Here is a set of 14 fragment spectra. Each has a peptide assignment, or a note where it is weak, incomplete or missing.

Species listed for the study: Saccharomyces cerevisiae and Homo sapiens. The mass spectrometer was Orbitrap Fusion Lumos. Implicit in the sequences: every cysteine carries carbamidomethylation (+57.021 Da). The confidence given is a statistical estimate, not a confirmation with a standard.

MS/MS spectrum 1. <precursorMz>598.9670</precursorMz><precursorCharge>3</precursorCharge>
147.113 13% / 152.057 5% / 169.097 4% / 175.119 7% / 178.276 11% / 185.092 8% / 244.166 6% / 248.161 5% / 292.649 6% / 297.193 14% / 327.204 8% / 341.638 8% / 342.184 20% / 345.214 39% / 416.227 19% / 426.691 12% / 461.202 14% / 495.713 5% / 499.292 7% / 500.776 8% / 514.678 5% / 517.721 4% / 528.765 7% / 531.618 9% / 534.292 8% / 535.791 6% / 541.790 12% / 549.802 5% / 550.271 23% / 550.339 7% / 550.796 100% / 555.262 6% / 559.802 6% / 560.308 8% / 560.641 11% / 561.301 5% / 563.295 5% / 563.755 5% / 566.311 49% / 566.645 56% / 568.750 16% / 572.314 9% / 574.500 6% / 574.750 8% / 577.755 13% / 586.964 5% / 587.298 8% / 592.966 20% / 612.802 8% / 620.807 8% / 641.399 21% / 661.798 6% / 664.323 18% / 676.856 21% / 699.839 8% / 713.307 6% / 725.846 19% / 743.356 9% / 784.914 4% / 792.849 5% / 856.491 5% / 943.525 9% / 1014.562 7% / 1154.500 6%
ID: SDRRS(+79.97)VASSQPAKPTK [leaning]; else S(+79.97)DRRSVASSQPAKPTK [doubtful]
Same sequence; the site is what is uncertain.
Neutral mass: 1793.879 Da
Assignments for the leading candidate:
prec-H3PO4 3+ 13C 566.645
prec-H3PO4 3+ 566.311
y3 345.214
y6 641.399
b13-H3PO4 2+ 676.856
b6-H3PO4 2+ 342.184
prec-H2O 3+ 592.966
b13 2+ 725.846
b10-H2O 2+ 568.750
b8-H2O 2+ 461.202
internal PAK 297.193
b10 2+ 577.755
y1 147.113
b7 2+ 426.691
y9 943.525
y14 3+ 531.618
b5 2+ 341.638
y3-H2O 327.204
y10 1014.562
b10-H3PO4 2+ 528.765
b5-H3PO4 2+ 292.649
b10 1154.500
b12 2+ 661.798
y8 856.491
y2 248.161
internal PA 169.097

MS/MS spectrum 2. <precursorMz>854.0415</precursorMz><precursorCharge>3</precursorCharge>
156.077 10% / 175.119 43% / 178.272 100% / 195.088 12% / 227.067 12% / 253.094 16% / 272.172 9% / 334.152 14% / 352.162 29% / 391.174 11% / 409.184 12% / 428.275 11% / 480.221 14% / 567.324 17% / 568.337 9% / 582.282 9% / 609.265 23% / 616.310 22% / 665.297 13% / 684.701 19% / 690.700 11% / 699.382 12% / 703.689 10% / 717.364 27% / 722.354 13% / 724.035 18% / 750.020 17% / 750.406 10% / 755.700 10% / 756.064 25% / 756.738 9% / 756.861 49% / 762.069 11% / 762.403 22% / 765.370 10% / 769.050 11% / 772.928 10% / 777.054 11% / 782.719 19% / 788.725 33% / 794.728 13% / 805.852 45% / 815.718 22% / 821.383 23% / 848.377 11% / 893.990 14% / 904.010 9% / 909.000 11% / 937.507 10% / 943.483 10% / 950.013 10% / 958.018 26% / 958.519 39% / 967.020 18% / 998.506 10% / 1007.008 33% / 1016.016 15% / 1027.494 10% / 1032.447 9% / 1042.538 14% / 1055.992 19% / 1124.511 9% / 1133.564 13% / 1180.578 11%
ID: VDHGAEIITQS(+79.97)PGRSS(+79.97)VAS(+79.97)PRR [tentative]; else VDHGAEIITQS(+79.97)PGRS(+79.97)SVAS(+79.97)PRR [tentative]
Same sequence; the site is what is uncertain.
Neutral mass: 2559.103 Da
Assignments for the leading candidate:
y1 175.119
b3 352.162
b6 609.265
prec-H3PO4 3+ 821.383
y11-H3PO4 2+ 616.310
y19-H3PO4 2+ 1055.992
b3-H2O 334.152
b5 480.221
b11-H3PO4 1133.564
y11 2+ 665.297
b7 722.354
b4 409.184
prec-NH3 3+ 848.377
b4-H2O 391.174
y3 428.275
y18-H3PO4 2+ 1027.494
y17-NH3 2+ 1032.447
y5-H3PO4 568.337

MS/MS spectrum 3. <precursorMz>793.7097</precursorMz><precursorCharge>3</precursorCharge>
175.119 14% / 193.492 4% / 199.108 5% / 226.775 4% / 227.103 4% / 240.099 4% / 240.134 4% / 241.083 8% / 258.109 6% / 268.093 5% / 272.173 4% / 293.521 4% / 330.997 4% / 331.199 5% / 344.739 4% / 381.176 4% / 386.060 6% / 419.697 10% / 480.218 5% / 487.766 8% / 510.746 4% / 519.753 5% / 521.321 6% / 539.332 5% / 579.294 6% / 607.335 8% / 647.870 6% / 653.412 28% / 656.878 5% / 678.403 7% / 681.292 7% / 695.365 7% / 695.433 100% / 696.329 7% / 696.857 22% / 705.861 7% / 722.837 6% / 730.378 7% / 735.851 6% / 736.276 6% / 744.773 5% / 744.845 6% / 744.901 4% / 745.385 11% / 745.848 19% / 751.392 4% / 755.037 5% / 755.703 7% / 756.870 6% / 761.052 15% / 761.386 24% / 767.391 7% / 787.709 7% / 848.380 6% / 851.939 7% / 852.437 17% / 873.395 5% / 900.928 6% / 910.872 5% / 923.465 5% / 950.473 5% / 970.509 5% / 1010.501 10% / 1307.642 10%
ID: unassigned
Neutral mass: 2378.107 Da

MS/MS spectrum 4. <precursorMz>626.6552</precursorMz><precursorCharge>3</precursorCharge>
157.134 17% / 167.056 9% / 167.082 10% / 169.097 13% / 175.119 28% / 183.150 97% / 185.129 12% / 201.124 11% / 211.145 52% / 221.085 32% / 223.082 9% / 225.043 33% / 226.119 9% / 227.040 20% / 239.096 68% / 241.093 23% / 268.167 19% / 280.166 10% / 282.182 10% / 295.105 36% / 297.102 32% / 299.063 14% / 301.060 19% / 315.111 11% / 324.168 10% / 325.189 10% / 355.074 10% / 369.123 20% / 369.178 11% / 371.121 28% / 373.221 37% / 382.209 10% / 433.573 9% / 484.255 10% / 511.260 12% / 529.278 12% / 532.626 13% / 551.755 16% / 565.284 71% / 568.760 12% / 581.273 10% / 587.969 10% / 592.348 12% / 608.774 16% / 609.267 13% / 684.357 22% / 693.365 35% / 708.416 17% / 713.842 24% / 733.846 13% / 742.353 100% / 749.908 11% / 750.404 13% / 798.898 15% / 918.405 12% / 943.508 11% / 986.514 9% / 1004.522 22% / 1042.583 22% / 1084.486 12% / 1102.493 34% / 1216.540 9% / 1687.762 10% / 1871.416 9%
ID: LAPLGPLNPSYKSS(+79.97)PTR [leaning]; else LAPLGPLNPSYKS(+79.97)SPTR [doubtful]
Same sequence; the site is what is uncertain.
Neutral mass: 1876.944 Da
Assignments for the leading candidate:
y13 2+ 742.353
y15 3+ 565.284
y3 373.221
y13-H3PO4 2+ 693.365
y9 1102.493
y1 175.119
y12 2+ 713.842
y9-H3PO4 1004.522
internal PLG 268.167
a2 157.134
y10 2+ 608.774
y9 2+ 551.755
y14 2+ 798.898
y13-NH3 2+ 733.846
y10 2+ 13C 609.267
y14-H3PO4 2+ 13C 750.404
y7 918.405
b2 185.129
y9-H2O 1084.486
internal PLGPLN 592.348
y5-H3PO4 529.278
y14-H3PO4 2+ 749.908
internal PLN 325.189
b3 282.182
internal GPLN 382.209
y10 1216.540

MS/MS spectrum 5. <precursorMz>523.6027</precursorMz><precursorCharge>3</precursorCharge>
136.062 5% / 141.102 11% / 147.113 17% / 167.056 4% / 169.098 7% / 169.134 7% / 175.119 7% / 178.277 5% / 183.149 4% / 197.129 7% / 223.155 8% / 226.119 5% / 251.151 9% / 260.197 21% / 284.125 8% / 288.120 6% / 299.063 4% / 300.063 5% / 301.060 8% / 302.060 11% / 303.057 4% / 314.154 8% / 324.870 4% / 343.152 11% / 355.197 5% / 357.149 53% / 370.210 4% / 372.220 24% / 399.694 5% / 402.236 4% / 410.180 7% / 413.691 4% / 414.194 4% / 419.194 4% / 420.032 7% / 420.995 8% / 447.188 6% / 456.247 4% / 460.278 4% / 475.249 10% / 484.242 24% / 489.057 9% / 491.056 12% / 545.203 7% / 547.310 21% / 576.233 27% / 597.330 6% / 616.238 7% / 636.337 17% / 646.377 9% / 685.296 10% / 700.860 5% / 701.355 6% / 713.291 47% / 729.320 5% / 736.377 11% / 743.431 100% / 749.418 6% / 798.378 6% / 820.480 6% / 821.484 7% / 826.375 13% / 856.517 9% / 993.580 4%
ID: unidentified
Neutral mass: 1567.786 Da

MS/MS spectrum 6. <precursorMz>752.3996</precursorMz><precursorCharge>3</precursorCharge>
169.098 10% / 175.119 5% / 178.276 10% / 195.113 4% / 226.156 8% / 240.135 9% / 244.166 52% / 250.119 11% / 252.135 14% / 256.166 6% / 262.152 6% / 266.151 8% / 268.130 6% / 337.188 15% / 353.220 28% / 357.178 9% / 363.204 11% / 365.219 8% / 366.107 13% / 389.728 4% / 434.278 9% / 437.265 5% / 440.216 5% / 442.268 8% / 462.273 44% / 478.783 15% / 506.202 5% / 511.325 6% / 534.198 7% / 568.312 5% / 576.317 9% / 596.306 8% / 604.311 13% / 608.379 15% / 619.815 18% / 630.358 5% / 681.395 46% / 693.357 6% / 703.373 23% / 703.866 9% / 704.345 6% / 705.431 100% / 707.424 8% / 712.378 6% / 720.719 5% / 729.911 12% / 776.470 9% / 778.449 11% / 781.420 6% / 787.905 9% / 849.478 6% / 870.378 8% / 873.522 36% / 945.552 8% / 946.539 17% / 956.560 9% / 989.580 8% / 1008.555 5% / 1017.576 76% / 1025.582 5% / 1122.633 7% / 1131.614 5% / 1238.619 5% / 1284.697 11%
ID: LKAEPAAPPAAPST(+79.97)PAPPPAVPK [fairly confident]; else LKAEPAAPPAAPS(+79.97)TPAPPPAVPK [doubtful]
Same sequence; the site is what is uncertain.
Formula: C101H164N25O31P
Neutral mass: 2254.177 Da
Stretches of unproven order: L1-E4, P5-A7, P9-A10, P12-T14, P19-V21, P22-K23
Assignments for the leading candidate:
y7 705.431
b11 1017.576
y2 244.166
b7 681.395
internal PPPAV 462.273
y9 873.522
y7 2+ 353.220
y12 2+ 619.815
b10 946.539
y6 608.379
y10-H3PO4 2+ 478.783
internal PAAP 337.188
internal PST(+79.97) 366.107
b8 778.449
internal PAPP 363.204
b14-H3PO4 1284.697
internal PA 169.098
internal PAA 240.135
y16 2+ 787.905
y8 776.470
y10-H3PO4 956.560
internal APP 266.151
y2-H2O 226.156
internal PPAV 365.219
a11 989.580
b4 442.268
internal PST(+79.97)PA 534.198
y5 511.325
y5 2+ 256.166
y12 1238.619
y9 2+ 437.265
internal PP 195.113
b8 2+ 389.728

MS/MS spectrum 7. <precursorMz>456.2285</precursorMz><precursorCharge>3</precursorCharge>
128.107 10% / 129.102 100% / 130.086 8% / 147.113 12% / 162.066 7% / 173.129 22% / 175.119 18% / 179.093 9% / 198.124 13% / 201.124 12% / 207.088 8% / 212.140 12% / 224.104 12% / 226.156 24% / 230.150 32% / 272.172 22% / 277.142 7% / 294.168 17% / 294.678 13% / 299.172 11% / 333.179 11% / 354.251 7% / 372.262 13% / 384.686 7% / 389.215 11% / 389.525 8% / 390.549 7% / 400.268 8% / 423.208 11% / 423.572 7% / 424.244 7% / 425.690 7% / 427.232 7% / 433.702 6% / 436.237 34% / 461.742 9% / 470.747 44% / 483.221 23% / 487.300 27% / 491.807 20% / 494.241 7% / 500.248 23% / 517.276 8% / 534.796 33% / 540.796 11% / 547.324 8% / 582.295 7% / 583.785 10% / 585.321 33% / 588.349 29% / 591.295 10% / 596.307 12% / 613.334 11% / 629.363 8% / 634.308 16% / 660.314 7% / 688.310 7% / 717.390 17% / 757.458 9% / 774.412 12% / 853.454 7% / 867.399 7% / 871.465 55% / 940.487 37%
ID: VTKS(+79.97)PGETSKPR [confident]
Formula: C54H96N17O22P
Neutral mass: 1365.664 Da
Stretches of unproven order: K3-S4
Assignments:
y8 871.465
y9-H3PO4 2+ 470.747
y9-H3PO4 940.487
y8 2+ 436.237
y10-H3PO4 2+ 534.796
y11-H3PO4 2+ 585.321
internal TK 230.150
y5 588.349
y4 487.300
internal KP 226.156
y2 272.172
a2 173.129
y1 175.119
y6 717.390
y11 2+ 634.308
y5 2+ 294.678
b2 201.124
y7 774.412
internal TK-H2O 212.140
y11 3+ 423.208
y10 2+ 583.785
y3 400.268
y10 3+ 389.525
prec-H3PO4 3+ 423.572
y8-H2O 2+ 427.232
y8-H2O 853.454

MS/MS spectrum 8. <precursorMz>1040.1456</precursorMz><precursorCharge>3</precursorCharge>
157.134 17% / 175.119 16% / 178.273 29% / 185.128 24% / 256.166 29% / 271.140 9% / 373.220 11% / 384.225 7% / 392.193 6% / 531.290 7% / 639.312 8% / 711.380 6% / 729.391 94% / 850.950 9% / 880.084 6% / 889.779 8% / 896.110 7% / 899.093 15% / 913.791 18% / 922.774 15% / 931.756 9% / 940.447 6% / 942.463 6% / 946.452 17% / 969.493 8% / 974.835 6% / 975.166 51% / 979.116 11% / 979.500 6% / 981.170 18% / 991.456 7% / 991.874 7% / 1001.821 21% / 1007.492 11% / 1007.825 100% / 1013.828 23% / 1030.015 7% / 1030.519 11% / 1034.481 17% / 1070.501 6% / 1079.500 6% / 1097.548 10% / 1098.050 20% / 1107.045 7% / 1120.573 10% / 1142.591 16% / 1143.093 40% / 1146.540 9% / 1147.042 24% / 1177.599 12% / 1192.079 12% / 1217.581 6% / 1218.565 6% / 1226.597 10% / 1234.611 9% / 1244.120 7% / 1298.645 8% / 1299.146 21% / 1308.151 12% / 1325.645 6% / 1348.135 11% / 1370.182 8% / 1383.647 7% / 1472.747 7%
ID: no reliable match
Neutral mass: 3117.415 Da

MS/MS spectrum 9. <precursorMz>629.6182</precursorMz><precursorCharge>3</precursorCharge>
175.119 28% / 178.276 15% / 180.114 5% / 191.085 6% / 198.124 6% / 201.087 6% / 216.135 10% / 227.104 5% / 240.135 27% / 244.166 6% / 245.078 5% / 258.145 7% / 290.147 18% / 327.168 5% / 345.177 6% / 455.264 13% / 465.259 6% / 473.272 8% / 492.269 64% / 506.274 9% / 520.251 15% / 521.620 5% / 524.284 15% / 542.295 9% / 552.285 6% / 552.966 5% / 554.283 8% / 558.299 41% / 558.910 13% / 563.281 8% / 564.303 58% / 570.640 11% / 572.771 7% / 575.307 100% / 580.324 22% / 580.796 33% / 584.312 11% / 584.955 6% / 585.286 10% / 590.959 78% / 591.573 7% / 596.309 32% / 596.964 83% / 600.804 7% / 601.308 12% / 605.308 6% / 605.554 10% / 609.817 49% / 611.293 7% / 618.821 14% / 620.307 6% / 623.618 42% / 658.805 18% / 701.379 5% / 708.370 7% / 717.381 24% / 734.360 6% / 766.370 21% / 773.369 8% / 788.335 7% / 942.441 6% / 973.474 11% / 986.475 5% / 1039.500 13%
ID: EKSKS(+79.97)PS(+79.97)PPRLTEDR [confident]
Formula: C72H125N23O32P2
Neutral mass: 1885.833 Da
Stretches of unproven order: E1-K2, S5-S7, P8-E13
Assignments:
y10-H3PO4 2+ 575.307
prec-H3PO4 3+ 596.964
y8 2+ 492.269
prec-H2O 3+ 623.618
y1 175.119
b2-H2O 240.135
y13-H3PO4 2+ 766.370
y2 290.147
y11-H3PO4 2+ 658.805
b4-H2O 455.264
internal KS 216.135
b5-H3PO4 542.295
b4 473.272
b2 258.145
b3 345.177
internal KS-H2O 198.124
internal ED 245.078
b3-H2O 327.168

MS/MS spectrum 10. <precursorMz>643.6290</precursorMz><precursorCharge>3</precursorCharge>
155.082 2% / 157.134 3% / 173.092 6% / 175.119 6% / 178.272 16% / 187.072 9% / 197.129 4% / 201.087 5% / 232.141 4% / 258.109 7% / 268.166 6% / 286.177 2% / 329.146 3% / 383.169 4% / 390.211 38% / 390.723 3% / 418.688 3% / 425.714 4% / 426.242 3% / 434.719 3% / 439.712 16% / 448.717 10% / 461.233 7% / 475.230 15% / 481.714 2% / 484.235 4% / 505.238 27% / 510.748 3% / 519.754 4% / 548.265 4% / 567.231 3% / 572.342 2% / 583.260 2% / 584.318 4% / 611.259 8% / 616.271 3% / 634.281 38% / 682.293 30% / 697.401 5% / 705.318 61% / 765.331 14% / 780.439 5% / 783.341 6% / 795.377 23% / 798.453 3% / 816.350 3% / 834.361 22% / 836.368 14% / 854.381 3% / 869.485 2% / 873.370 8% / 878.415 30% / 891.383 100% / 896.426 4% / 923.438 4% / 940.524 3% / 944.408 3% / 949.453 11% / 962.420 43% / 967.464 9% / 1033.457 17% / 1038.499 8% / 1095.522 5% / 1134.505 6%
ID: SRS(+79.97)TVALTAAGEAEDGTGR [tentative]; else SRST(+79.97)VALTAAGEAEDGTGR [doubtful]; else S(+79.97)RSTVALTAAGEAEDGTGR [doubtful]
Same sequence; the site is what is uncertain.
Neutral mass: 1927.865 Da
Assignments for the leading candidate:
y9 891.383
y7 705.318
y10 962.420
y6 634.281
y4 390.211
b8-H2O 878.415
b6 682.293
y5 505.238
b7 795.377
y8 834.361
y11 1033.457
b8-H2O 2+ 439.712
b9-H2O 2+ 475.230
b9-H2O 949.453
b8 2+ 448.717
internal GE 187.072
b9 967.464
b5 611.259
b10 1038.499
y9-H2O 873.370
internal AGE 258.109
y12 1134.505
internal ALT-H2O 268.166
internal TA 173.092
y1 175.119
b7-H3PO4 697.401
b11 1095.522
internal EA 201.087
b9 2+ 484.235
b8 896.426
b11 2+ 548.265
y2 232.141
b6-H3PO4 584.318
b10 2+ 519.754
b10-H2O 2+ 510.748
y6-H2O 616.271
y8-H2O 816.350
y10-H2O 944.408
b8-H3PO4 798.453
b10-H3PO4 940.524
internal AAGE 329.146
a5 583.260
y10 2+ 481.714
internal TA-H2O 155.082
b9-H3PO4 869.485
internal ALT 286.177

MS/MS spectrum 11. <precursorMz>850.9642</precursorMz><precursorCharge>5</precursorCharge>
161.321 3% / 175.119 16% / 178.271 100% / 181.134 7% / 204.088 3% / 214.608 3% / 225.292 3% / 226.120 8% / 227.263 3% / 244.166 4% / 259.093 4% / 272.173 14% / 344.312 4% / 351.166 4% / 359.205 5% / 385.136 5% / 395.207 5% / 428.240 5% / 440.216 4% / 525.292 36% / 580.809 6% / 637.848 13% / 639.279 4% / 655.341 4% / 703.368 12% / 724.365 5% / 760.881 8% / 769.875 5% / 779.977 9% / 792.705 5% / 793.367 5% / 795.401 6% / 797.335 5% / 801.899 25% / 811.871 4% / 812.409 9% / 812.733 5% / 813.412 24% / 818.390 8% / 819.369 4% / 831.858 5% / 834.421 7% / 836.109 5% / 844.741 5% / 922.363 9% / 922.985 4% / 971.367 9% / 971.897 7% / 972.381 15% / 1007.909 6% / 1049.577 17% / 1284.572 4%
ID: no peptide assigned
Neutral mass: 4249.785 Da

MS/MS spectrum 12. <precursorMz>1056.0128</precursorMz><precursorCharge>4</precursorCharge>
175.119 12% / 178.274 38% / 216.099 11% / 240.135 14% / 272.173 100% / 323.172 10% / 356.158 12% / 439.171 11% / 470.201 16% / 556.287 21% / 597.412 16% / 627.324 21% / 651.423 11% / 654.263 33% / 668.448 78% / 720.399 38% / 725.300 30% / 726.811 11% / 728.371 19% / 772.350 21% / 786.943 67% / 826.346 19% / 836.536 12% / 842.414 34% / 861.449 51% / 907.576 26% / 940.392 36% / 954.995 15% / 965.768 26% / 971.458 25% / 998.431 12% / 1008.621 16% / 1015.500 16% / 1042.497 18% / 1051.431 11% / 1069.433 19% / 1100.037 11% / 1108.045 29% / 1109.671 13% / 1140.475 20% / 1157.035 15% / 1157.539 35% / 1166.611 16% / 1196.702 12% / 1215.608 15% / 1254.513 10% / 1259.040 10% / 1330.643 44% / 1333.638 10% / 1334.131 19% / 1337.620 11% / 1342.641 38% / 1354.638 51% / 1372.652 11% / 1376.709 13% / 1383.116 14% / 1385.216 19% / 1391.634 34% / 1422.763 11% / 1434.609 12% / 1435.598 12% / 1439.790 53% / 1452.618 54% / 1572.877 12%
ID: KKLNLAPAATTSNEPSGNNPPTHLSLDPTNAENTASQS(+79.97)PR [fairly confident]
Formula: C173H283N54O67P
Neutral mass: 4220.022 Da
Stretches of unproven order: K1-L5, P7-A8, N13-E14, P15-N19, P20-D27, P28-T29, S36-Q37
Assignments:
y2 272.173
b6 668.448
y13 1452.618
b14 1439.790
y13-H3PO4 1354.638
b14 2+ 720.399
y26-H3PO4 2+ 1342.641
y8 940.392
y21 2+ 13C 1157.539
y26 2+ 1391.634
y8-H3PO4 842.414
y5 654.263
y6 725.300
y21-H3PO4 2+ 1108.045
b9 907.576
y9-H3PO4 971.458
y6-H3PO4 627.324
y5-H3PO4 556.287
y10 1140.475
y7-H3PO4 728.371
y7 826.346
y9 1069.433
b27 2+ 1385.216
y10-H3PO4 1042.497
b5 597.412
internal PSGNN 470.201
b10 1008.621
b19 2+ 954.995
y21 2+ 1157.035
y26-NH3 2+ 1383.116
internal APA 240.135
b27-NH3 2+ 1376.709
b11 1109.671
b8 836.536
y13-NH3 1435.598
y13-H2O 1434.609
y1 175.119
internal PSGN 356.158
b12 1196.702
y9-H2O 1051.431
y3 439.171
b14-NH3 1422.763
y13 2+ 726.811
b6-NH3 651.423
internal TN 216.099
y11 1254.513

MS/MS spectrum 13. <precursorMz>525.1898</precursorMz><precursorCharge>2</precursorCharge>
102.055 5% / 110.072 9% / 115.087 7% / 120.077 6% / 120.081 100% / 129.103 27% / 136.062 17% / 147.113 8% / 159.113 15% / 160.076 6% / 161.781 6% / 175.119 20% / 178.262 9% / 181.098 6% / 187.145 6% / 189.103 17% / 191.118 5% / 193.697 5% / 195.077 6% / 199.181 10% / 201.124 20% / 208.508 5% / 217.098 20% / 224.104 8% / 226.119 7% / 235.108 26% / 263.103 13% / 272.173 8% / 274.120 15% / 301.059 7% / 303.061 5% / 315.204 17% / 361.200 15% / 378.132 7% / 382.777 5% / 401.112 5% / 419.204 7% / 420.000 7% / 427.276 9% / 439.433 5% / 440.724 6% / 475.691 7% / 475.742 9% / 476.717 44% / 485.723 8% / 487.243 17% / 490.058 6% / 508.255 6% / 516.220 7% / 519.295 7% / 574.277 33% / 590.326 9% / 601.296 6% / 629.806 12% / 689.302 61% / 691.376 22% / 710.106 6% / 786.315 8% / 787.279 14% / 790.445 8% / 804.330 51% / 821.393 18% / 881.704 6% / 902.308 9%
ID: FDDSGS(+79.97)WR [fairly confident]; else FDDS(+79.97)GSWR [doubtful]
Same sequence; the site is what is uncertain.
Formula: C42H57N12O18P
Neutral mass: 1048.365 Da
Stretches of unproven order: S4-S6
Assignments for the leading candidate:
F immonium 120.081
y6-H3PO4 689.302
y7-H3PO4 804.330
y5-H3PO4 574.277
a2 235.108
y1 175.119
y4-H3PO4 487.243
y2 361.200
y6 787.279
b2 263.103
y7 902.308
b3 378.132

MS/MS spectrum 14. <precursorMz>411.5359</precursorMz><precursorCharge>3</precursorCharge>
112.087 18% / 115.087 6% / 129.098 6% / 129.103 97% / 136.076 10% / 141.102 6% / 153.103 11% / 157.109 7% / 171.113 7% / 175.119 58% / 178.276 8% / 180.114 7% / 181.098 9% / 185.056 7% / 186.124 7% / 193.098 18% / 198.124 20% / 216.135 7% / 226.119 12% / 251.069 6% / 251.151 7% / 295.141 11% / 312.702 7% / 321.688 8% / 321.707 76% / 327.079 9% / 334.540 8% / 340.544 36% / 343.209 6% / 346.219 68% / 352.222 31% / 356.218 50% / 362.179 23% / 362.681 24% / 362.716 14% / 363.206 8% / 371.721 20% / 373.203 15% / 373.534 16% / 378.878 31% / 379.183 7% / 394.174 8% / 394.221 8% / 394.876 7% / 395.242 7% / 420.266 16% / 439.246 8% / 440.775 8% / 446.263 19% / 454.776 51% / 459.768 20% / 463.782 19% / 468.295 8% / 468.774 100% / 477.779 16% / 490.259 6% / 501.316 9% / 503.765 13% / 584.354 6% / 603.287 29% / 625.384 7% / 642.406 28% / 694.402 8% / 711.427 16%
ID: KS(+79.97)KS(+79.97)PTLRR [confident]
Formula: C45H87N17O19P2
Neutral mass: 1231.586 Da
Stretches of unproven order: K1-S4, P5-R8
Assignments:
y5 2+ 321.707
y1 175.119
y6-H3PO4 2+ 356.218
prec-H3PO4 3+ 378.878
y5 642.406
b2-H3PO4 198.124
R-NH3 immonium 112.087
y7-H3PO4 2+ 420.266
y6-H3PO4 711.427
y8-H3PO4 2+ 503.765
internal PTLR 468.295
y1-H2O 157.109
y5-H2O 2+ 312.702
y5-NH3 625.384